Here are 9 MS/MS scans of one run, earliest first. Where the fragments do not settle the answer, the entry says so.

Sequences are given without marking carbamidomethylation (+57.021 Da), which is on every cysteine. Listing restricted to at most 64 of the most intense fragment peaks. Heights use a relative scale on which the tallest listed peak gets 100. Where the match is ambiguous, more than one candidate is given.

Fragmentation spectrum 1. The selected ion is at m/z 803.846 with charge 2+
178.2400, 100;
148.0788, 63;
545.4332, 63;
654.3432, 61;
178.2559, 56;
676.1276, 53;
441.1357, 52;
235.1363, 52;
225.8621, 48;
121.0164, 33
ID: VCYNCQQPGHTSR (0.60)
Precursor neutral mass: 1605.677 Da
Peak identities:
178.2400, 100 ?;
148.0788, 63 ?;
545.4332, 63 ?;
654.3432, 61 y6;
178.2559, 56 ?;
676.1276, 53 ?;
441.1357, 52 ?;
235.1363, 52 ?;
225.8621, 48 ?;
121.0164, 33 ?

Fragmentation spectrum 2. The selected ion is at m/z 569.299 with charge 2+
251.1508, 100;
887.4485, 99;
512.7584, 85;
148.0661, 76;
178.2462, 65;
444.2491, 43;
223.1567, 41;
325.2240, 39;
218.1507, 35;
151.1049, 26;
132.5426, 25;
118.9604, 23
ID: LHETNVPEAK (0.90)
Modified residues: none
Monoisotopic mass: 1136.5826 Da
Share of listed intensity explained: 61%
Precursor neutral mass: 1136.583 Da
Residues the ladder does not order: E3-V6, P7-E8, A9-K10
Peak identities:
251.1508, 100 b2;
887.4485, 99 y8;
512.7584, 85 y9++;
148.0661, 76 ?;
178.2462, 65 ?;
444.2491, 43 y4;
223.1567, 41 a2;
325.2240, 39 ?;
218.1507, 35 y2;
151.1049, 26 ?;
132.5426, 25 ?;
118.9604, 23 ?

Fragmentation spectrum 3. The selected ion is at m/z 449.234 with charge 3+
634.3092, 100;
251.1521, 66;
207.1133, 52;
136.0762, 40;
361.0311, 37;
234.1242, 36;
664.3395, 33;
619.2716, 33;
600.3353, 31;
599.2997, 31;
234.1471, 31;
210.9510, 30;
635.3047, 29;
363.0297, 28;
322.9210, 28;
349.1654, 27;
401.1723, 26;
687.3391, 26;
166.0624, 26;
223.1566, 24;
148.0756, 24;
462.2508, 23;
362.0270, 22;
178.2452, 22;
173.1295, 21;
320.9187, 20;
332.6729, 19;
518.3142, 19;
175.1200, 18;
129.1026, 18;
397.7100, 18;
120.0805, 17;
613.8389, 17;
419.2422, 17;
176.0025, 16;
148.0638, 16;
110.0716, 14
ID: LHPNHLPTSDSK (0.99)
Modified residues: none
Monoisotopic mass: 1344.6786 Da
Share of listed intensity explained: 34%
Precursor neutral mass: 1344.680 Da
Residues the ladder does not order: L1-H2, P3-N4, P7-D10, S11-K12
Peak identities:
634.3092, 100 y6;
251.1521, 66 b2;
207.1133, 52 ?;
136.0762, 40 ?;
361.0311, 37 ?;
234.1242, 36 ?;
664.3395, 33 ?;
619.2716, 33 ?;
600.3353, 31 ?;
599.2997, 31 b5;
234.1471, 31 y2;
210.9510, 30 ?;
635.3047, 29 ?;
363.0297, 28 ?;
322.9210, 28 ?;
349.1654, 27 internal-HPN;
401.1723, 26 internal-PTSD;
687.3391, 26 ?;
166.0624, 26 ?;
223.1566, 24 a2;
148.0756, 24 ?;
462.2508, 23 b4;
362.0270, 22 ?;
178.2452, 22 ?;
173.1295, 21 ?;
320.9187, 20 ?;
332.6729, 19 ?;
518.3142, 19 ?;
175.1200, 18 ?;
129.1026, 18 y1-H2O;
397.7100, 18 ?;
120.0805, 17 ?;
613.8389, 17 ?;
419.2422, 17 ?;
176.0025, 16 ?;
148.0638, 16 ?;
110.0716, 14 Imm-H

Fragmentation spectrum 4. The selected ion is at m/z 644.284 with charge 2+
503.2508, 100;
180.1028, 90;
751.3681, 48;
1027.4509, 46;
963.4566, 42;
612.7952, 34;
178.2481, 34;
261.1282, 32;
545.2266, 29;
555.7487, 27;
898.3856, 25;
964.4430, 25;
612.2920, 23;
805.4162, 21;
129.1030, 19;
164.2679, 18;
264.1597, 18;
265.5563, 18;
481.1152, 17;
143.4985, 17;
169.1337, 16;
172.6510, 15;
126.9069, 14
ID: IM[Oxidation]EM[Oxidation]FTPSGDK (0.90)
Modified residues: oxidation on M2 and oxidation on M4
Monoisotopic mass: 1286.5523 Da
Share of listed intensity explained: 42%
Precursor neutral mass: 1286.553 Da
Residues the ladder does not order: I1-M2, E3-M4, F5-T6, P7-K11
Peak identities:
503.2508, 100 y5;
180.1028, 90 ?;
751.3681, 48 y7;
1027.4509, 46 y9;
963.4566, 42 ?;
612.7952, 34 p-CH4SO++ isotope;
178.2481, 34 ?;
261.1282, 32 b2;
545.2266, 29 ?;
555.7487, 27 ?;
898.3856, 25 ?;
964.4430, 25 ?;
612.2920, 23 p-CH4SO++;
805.4162, 21 ?;
129.1030, 19 y1-H2O;
164.2679, 18 ?;
264.1597, 18 ?;
265.5563, 18 ?;
481.1152, 17 ?;
143.4985, 17 ?;
169.1337, 16 ?;
172.6510, 15 ?;
126.9069, 14 ?

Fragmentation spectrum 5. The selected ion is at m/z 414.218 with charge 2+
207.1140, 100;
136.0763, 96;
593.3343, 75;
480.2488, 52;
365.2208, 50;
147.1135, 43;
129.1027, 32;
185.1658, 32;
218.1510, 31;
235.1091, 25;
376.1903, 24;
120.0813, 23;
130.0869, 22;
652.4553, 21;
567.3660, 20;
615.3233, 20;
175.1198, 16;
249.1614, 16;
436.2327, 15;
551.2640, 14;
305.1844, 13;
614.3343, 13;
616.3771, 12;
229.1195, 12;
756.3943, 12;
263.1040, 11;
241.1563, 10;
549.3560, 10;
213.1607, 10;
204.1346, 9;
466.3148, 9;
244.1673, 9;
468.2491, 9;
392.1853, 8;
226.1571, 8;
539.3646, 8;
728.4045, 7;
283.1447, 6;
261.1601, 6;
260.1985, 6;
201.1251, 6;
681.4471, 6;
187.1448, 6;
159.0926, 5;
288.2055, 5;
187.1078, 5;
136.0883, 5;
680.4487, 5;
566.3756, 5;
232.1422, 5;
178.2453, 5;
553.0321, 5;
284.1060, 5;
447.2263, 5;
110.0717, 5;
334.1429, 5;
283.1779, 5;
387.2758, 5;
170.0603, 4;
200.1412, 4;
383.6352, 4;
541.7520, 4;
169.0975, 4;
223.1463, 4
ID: AYIDFAK (0.99)
Modified residues: none
Monoisotopic mass: 826.4225 Da
Share of listed intensity explained: 61%
Precursor neutral mass: 826.421 Da
Residues the ladder does not order: none
Peak identities:
207.1140, 100 a2;
136.0763, 96 Imm-Y;
593.3343, 75 y5;
480.2488, 52 y4;
365.2208, 50 y3;
147.1135, 43 y1;
129.1027, 32 y1-H2O;
185.1658, 32 ?;
218.1510, 31 y2;
235.1091, 25 b2;
376.1903, 24 internal-IDF;
120.0813, 23 Imm-F;
130.0869, 22 y1-NH3;
652.4553, 21 ?;
567.3660, 20 ?;
615.3233, 20 ?;
175.1198, 16 ?;
249.1614, 16 ?;
436.2327, 15 ?;
551.2640, 14 ?;
305.1844, 13 ?;
614.3343, 13 ?;
616.3771, 12 ?;
229.1195, 12 internal-ID;
756.3943, 12 y6;
263.1040, 11 internal-DF;
241.1563, 10 ?;
549.3560, 10 ?;
213.1607, 10 ?;
204.1346, 9 ?;
466.3148, 9 ?;
244.1673, 9 ?;
468.2491, 9 ?;
392.1853, 8 internal-YID;
226.1571, 8 ?;
539.3646, 8 ?;
728.4045, 7 ?;
283.1447, 6 ?;
261.1601, 6 ?;
260.1985, 6 ?;
201.1251, 6 y2-NH3;
681.4471, 6 ?;
187.1448, 6 ?;
159.0926, 5 ?;
288.2055, 5 ?;
187.1078, 5 ?;
136.0883, 5 ?;
680.4487, 5 ?;
566.3756, 5 ?;
232.1422, 5 ?;
178.2453, 5 ?;
553.0321, 5 ?;
284.1060, 5 ?;
447.2263, 5 internal-IDFA;
110.0717, 5 ?;
334.1429, 5 internal-DFA;
283.1779, 5 ?;
387.2758, 5 ?;
170.0603, 4 ?;
200.1412, 4 y2-H2O;
383.6352, 4 ?;
541.7520, 4 ?;
169.0975, 4 ?;
223.1463, 4 ?

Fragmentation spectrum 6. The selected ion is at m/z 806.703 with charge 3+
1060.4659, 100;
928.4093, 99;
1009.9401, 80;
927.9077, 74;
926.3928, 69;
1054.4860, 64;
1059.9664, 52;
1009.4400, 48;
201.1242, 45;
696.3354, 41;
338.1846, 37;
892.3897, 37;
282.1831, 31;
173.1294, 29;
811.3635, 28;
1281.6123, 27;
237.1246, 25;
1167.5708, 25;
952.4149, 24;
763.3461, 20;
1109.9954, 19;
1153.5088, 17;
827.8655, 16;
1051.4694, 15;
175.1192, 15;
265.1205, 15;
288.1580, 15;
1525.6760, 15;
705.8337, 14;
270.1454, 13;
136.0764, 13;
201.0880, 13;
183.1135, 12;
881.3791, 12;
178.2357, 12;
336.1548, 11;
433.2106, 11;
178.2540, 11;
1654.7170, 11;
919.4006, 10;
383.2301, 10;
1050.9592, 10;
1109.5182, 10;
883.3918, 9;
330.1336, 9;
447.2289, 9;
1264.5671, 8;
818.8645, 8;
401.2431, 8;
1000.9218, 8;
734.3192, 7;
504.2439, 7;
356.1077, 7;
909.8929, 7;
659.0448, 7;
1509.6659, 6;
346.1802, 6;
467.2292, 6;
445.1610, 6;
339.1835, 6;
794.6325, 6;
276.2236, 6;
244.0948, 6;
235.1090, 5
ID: LSVTYAEEDENLKDDTQEYR (0.99)
Modified residues: none
Monoisotopic mass: 2417.0870 Da
Share of listed intensity explained: 86%
Precursor neutral mass: 2417.087 Da
Residues the ladder does not order: L1-S2, T16-Q17
Peak identities:
1060.4659, 100 y17++ isotope;
928.4093, 99 y15++ isotope;
1009.9401, 80 y16++ isotope;
927.9077, 74 y15++;
926.3928, 69 y7;
1054.4860, 64 y8;
1059.9664, 52 y17++;
1009.4400, 48 y16++;
201.1242, 45 b2;
696.3354, 41 y5;
338.1846, 37 y2;
892.3897, 37 y14++;
282.1831, 31 b3-H2O;
173.1294, 29 a2;
811.3635, 28 y6;
1281.6123, 27 y10;
237.1246, 25 internal-TY-CO;
1167.5708, 25 y9;
952.4149, 24 ?;
763.3461, 20 y12++;
1109.9954, 19 ?;
1153.5088, 17 ?;
827.8655, 16 y13++;
1051.4694, 15 y17-H2O++ isotope;
175.1192, 15 y1;
265.1205, 15 internal-TY;
288.1580, 15 internal-SVT;
1525.6760, 15 y12;
705.8337, 14 y11++;
270.1454, 13 internal-SVT-H2O;
136.0764, 13 Imm-Y;
201.0880, 13 internal-AE;
183.1135, 12 b2-H2O;
881.3791, 12 ?;
178.2357, 12 ?;
336.1548, 11 internal-TYA;
433.2106, 11 ?;
178.2540, 11 ?;
1654.7170, 11 y13;
919.4006, 10 y15-NH3++;
383.2301, 10 b4-H2O;
1050.9592, 10 y17-H2O++;
1109.5182, 10 ?;
883.3918, 9 y14-H2O++;
330.1336, 9 internal-AEE;
447.2289, 9 ?;
1264.5671, 8 ?;
818.8645, 8 y13-H2O++;
401.2431, 8 b4;
1000.9218, 8 y16-NH3++;
734.3192, 7 ?;
504.2439, 7 ?;
356.1077, 7 ?;
909.8929, 7 ?;
659.0448, 7 ?;
1509.6659, 6 ?;
346.1802, 6 ?;
467.2292, 6 y3;
445.1610, 6 internal-AEED;
339.1835, 6 ?;
794.6325, 6 ?;
276.2236, 6 ?;
244.0948, 6 internal-EN;
235.1090, 5 internal-YA

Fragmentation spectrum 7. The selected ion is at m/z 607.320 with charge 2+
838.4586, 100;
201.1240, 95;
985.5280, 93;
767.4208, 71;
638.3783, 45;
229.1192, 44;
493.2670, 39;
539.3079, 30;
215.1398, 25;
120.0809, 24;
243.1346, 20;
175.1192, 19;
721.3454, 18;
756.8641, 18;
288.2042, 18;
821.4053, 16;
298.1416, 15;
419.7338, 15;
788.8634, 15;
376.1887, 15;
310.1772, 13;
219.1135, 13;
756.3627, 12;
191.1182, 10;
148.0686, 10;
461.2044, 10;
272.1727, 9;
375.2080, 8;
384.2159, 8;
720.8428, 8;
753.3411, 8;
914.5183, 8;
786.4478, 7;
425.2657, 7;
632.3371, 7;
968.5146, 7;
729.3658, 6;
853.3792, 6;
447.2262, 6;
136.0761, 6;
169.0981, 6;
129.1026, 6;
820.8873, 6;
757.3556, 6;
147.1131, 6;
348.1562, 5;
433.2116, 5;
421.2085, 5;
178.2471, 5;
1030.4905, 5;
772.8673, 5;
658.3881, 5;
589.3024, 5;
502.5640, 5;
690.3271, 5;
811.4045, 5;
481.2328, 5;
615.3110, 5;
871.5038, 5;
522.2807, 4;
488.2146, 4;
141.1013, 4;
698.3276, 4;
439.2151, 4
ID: DIFAEVNHIR (0.99)
Modified residues: none
Monoisotopic mass: 1212.6251 Da
Share of listed intensity explained: 65%
Precursor neutral mass: 1212.625 Da
Residues the ladder does not order: D1-I2
Peak identities:
838.4586, 100 y7;
201.1240, 95 a2;
985.5280, 93 y8;
767.4208, 71 y6;
638.3783, 45 y5;
229.1192, 44 b2;
493.2670, 39 y8++;
539.3079, 30 y4;
215.1398, 25 ?;
120.0809, 24 Imm-F;
243.1346, 20 ?;
175.1192, 19 y1;
721.3454, 18 ?;
756.8641, 18 ?;
288.2042, 18 y2;
821.4053, 16 ?;
298.1416, 15 ?;
419.7338, 15 y7++;
788.8634, 15 ?;
376.1887, 15 b3;
310.1772, 13 ?;
219.1135, 13 internal-FA;
756.3627, 12 ?;
191.1182, 10 internal-FA-CO;
148.0686, 10 ?;
461.2044, 10 ?;
272.1727, 9 ?;
375.2080, 8 y6-H2O++;
384.2159, 8 y6++;
720.8428, 8 ?;
753.3411, 8 ?;
914.5183, 8 ?;
786.4478, 7 ?;
425.2657, 7 y3;
632.3371, 7 ?;
968.5146, 7 ?;
729.3658, 6 ?;
853.3792, 6 ?;
447.2262, 6 b4;
136.0761, 6 ?;
169.0981, 6 ?;
129.1026, 6 ?;
820.8873, 6 ?;
757.3556, 6 ?;
147.1131, 6 ?;
348.1562, 5 internal-FAE;
433.2116, 5 ?;
421.2085, 5 ?;
178.2471, 5 ?;
1030.4905, 5 ?;
772.8673, 5 ?;
658.3881, 5 ?;
589.3024, 5 ?;
502.5640, 5 ?;
690.3271, 5 ?;
811.4045, 5 ?;
481.2328, 5 ?;
615.3110, 5 ?;
871.5038, 5 ?;
522.2807, 4 y4-NH3;
488.2146, 4 ?;
141.1013, 4 ?;
698.3276, 4 ?;
439.2151, 4 ?

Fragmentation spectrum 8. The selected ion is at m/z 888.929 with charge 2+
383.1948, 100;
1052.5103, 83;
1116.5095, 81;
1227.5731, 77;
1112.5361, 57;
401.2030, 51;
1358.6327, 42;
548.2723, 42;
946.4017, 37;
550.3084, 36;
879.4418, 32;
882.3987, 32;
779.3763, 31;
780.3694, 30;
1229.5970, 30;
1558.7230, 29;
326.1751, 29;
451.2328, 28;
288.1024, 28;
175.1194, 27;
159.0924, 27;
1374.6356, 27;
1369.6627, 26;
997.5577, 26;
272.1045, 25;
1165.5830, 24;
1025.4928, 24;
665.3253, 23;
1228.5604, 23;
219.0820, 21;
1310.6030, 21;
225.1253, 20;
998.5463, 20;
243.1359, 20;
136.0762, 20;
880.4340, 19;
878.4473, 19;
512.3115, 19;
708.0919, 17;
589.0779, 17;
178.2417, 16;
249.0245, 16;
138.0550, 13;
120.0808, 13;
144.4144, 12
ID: [Acetyl]-SLTGFIGLGNM[Oxidation]GGHMAR (0.60); or [Acetyl]-SLTGFIGLGNMGGHM[Oxidation]AR (0.30)
The fragments leave the site open.
Precursor neutral mass: 1775.843 Da
Peak identities under the best match:
383.1948, 100 b4-H2O;
1052.5103, 83 y11-CH4SO;
1116.5095, 81 y11;
1227.5731, 77 ?;
1112.5361, 57 ?;
401.2030, 51 b4;
1358.6327, 42 ?;
548.2723, 42 b5;
946.4017, 37 y9;
550.3084, 36 ?;
879.4418, 32 ?;
882.3987, 32 y9-CH4SO;
779.3763, 31 ?;
780.3694, 30 ?;
1229.5970, 30 y12;
1558.7230, 29 ?;
326.1751, 29 b3-H2O;
451.2328, 28 ?;
288.1024, 28 ?;
175.1194, 27 y1;
159.0924, 27 ?;
1374.6356, 27 ?;
1369.6627, 26 ?;
997.5577, 26 ?;
272.1045, 25 ?;
1165.5830, 24 ?;
1025.4928, 24 ?;
665.3253, 23 ?;
1228.5604, 23 ?;
219.0820, 21 ?;
1310.6030, 21 ?;
225.1253, 20 b2-H2O;
998.5463, 20 ?;
243.1359, 20 b2;
136.0762, 20 ?;
880.4340, 19 ?;
878.4473, 19 ?;
512.3115, 19 ?;
708.0919, 17 ?;
589.0779, 17 ?;
178.2417, 16 ?;
249.0245, 16 ?;
138.0550, 13 ?;
120.0808, 13 Imm-F;
144.4144, 12 ?

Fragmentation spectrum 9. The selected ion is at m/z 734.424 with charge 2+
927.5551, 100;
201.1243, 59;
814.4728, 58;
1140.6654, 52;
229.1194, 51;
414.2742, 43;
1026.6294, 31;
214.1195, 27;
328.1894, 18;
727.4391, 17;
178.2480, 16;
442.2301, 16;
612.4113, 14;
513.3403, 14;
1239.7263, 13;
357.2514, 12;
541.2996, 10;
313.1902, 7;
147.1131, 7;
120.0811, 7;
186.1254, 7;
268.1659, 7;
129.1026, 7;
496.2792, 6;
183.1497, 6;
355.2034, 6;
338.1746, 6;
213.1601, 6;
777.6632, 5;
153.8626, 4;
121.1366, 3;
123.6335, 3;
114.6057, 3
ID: DIVNVLSDVVGPLK (0.99)
Modified residues: none
Monoisotopic mass: 1466.8344 Da
Share of listed intensity explained: 90%
Precursor neutral mass: 1466.833 Da
Residues the ladder does not order: D1-I2, P12-L13
Peak identities:
927.5551, 100 y9;
201.1243, 59 a2;
814.4728, 58 y8;
1140.6654, 52 y11;
229.1194, 51 b2;
414.2742, 43 y4;
1026.6294, 31 y10;
214.1195, 27 internal-VN;
328.1894, 18 b3;
727.4391, 17 y7;
178.2480, 16 ?;
442.2301, 16 b4;
612.4113, 14 y6;
513.3403, 14 y5;
1239.7263, 13 y12;
357.2514, 12 y3;
541.2996, 10 b5;
313.1902, 7 internal-VNV;
147.1131, 7 y1;
120.0811, 7 ?;
186.1254, 7 internal-VN-CO;
268.1659, 7 internal-GPL;
129.1026, 7 y1-H2O;
496.2792, 6 ?;
183.1497, 6 ?;
355.2034, 6 ?;
338.1746, 6 ?;
213.1601, 6 internal-IV;
777.6632, 5 ?;
153.8626, 4 ?;
121.1366, 3 ?;
123.6335, 3 ?;
114.6057, 3 ?

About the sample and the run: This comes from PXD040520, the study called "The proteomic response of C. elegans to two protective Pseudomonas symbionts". Sample from Caenorhabditis elegans. The study asks how two protective Pseudomonas isolates from the natural C. elegans microbiota change the host proteome. Wild-type worms were raised on peptone-free medium plates with lawns of P. lurida MYb11, P. fluorescens MYb115 or the control E. coli OP50, and were harvested as young adults, with four biological replicates per diet. Sample details: material: whole body; genotype: wild type; treatment: Pseudomonas lurida MYb11; time: 12 h post L4 (young adult); medium: peptone-free medium plates. The protease here was trypsin. The fragmentation method was HCD, and the measurements were made on Orbitrap Fusion Lumos.